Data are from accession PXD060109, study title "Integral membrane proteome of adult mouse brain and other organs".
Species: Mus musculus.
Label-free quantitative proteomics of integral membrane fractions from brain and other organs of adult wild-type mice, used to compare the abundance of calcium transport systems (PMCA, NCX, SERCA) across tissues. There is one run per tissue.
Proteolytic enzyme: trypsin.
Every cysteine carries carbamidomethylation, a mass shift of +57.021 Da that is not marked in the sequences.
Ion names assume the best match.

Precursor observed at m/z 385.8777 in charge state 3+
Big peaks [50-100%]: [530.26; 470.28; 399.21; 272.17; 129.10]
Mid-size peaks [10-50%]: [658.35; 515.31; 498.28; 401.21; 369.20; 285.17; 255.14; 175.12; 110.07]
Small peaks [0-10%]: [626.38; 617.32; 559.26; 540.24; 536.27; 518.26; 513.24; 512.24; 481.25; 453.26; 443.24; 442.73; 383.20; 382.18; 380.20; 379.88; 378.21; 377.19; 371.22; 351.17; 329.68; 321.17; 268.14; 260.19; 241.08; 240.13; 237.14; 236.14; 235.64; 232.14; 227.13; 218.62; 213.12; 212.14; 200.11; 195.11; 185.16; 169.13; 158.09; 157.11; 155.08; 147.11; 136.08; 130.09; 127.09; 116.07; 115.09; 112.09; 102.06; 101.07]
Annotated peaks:
ion	m/z
y2	272.17
y4	530.26
b3	399.21
a4	470.28
b4	498.28
y5	658.35
y1	175.12
y2-NH3	255.14
y3	401.21
b2	285.17
b6-H2O++	369.20
b6++	378.21
y4-H2O	512.24
a3	371.22
y5++	329.68
b4-NH3	481.25
p-H2O+++	379.88
imm E	102.06
b7++	442.73
b5	626.38
p-NH3+++	380.20
imm R-NH3	112.09
y5-NH3++	321.17
b3-NH3	382.18
y1-H2O	157.11
y3-H2O	383.20
y1-NH3	158.09
b3++	200.11
b2-NH3	268.14
imm Q	101.07
Match: RQNVKEEPR
Confidence in the match: 99%
Chemical formula: C47H82N18O16 | Error: -3.8 ppm | Bonds covered: 7 of 8 | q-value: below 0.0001 | Protein match: Phospholipase D1 (Pld1, Q9Z280) | Location: 150-158 | Organism: Mus musculus | Stretches of unproven order: R1-Q2